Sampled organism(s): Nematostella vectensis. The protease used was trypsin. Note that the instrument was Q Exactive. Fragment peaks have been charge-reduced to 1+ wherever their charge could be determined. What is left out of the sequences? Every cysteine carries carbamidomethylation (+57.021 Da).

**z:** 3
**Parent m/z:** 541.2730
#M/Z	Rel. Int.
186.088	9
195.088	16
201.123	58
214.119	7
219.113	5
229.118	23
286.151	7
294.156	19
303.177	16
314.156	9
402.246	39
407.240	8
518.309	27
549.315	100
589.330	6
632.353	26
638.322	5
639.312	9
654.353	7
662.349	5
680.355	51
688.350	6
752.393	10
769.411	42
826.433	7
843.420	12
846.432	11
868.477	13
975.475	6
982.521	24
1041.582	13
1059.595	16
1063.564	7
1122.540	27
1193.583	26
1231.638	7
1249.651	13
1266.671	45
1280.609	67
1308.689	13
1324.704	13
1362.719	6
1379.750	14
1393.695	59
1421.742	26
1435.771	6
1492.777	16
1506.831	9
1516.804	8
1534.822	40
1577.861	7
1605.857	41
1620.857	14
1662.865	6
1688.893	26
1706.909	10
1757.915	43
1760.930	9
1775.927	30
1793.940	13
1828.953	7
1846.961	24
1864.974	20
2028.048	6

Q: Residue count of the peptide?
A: It has 14 residues.

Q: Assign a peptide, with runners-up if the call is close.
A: DLLSAFEEQEKQGK, 99%

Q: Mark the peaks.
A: {"201.12": "a2+", "229.12": "b2+", "589.33": "y5+", "688.35": "y12-H2O++", "846.43": "y7+", "975.48": "y8+", "1122.54": "y9+", "1193.58": "y10+", "1280.61": "y11+", "1393.70": "y12+"}

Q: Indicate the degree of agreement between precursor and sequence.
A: The mass error is -1.4 ppm, as the calculated m/z is 541.2738.

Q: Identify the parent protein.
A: Citramalyl-CoA lyase, mitochondrial (NEMVEDRAFT_v1g179528, A7RLV7), residues 242 to 255.

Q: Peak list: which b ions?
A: b2.

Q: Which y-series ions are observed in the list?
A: y5, y7, y8, y9, y10, y11 and y12.